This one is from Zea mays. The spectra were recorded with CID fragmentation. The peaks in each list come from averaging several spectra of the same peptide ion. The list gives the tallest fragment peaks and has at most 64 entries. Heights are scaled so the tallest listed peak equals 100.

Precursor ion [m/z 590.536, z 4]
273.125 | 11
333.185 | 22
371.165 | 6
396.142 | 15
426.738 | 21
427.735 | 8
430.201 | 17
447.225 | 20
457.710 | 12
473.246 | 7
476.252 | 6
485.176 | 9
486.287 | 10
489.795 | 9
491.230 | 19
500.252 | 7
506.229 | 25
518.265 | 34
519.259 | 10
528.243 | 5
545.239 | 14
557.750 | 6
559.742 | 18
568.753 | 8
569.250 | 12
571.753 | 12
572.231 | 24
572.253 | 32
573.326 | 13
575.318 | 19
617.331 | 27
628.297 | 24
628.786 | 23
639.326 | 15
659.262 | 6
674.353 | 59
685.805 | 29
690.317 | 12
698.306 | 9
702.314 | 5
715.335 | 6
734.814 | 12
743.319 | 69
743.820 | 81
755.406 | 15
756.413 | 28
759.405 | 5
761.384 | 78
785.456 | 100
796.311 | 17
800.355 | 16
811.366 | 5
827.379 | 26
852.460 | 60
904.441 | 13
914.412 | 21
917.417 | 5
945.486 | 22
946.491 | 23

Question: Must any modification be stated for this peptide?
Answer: No, none to report.

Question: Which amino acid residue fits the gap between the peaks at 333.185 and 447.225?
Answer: The separation is 114.040, consistent with asparagine (N) at residue mass 114.043.

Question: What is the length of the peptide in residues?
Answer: Its length is 21 residues.

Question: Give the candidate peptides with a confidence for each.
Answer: KGPFMEHSPMLDDISGVANWK
Est. probability: 99%

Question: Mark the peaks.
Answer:
333.185 → y2
447.225 → y3
518.265 → y4
617.331 → y5
674.353 → y6
761.384 → y7
690.317 → b6
827.379 → b7
914.412 → b8
457.710 → b8^2+
506.229 → b9^2+
571.753 → b10^2+
628.297 → b11^2+
685.805 → b12^2+
743.319 → b13^2+
430.201 → y3-NH3
500.252 → y4-H2O
734.814 → b13-NH3^2+
485.176 → int(MEHS)
572.231 → int(PMLDD)
519.259 → y4 M+1
743.820 → b13^2+ M+1

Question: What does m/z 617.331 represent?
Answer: At m/z 617.331 the ion is y5, which denotes the last 5 residues (VANWK), charge 1+.

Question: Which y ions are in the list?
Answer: y2, y3, y4, y5, y6 and y7.